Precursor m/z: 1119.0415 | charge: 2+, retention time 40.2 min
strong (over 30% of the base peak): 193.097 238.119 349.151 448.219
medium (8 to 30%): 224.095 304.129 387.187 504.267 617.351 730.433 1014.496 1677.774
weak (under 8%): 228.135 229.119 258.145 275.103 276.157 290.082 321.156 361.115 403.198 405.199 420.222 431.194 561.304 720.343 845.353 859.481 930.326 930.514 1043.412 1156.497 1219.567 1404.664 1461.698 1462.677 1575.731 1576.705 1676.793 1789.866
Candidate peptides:
  [Carbamidomethyl]-YQVITNGGQC[Carbamidomethyl]EAELIVEEK (confidence 75%)
Marked peaks:
b2+: 349.151
a1+: 193.097
b3+: 448.219
y4+: 504.267
y3-H2O+: 387.187
y5+: 617.351
y6+: 730.433
y2+: 276.157
y2-H2O+: 258.145
y8+: 930.514
y3+: 405.199
y7+: 859.481
b4+: 561.304
a2+: 321.156
y13+: 1461.698
y15+: 1676.793
internal C[Carbamidomethyl]EA: 361.115
b3-NH3+: 431.194
internal VE: 229.119
a3+: 420.222
y14+: 1575.731
y12+: 1404.664
y16+: 1789.866
internal C[Carbamidomethyl]E: 290.082
internal QV: 228.135

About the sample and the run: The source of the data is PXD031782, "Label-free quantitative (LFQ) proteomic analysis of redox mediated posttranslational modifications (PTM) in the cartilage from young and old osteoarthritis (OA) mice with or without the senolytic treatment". Species: Mus musculus. Conditions of this sample: strain: C57BL/6; material: knee joint cartilage; health: osteoarthritis (anterior cruciate ligament transection). The proteins underwent trypsin digestion. Which instrument? Q Exactive HF.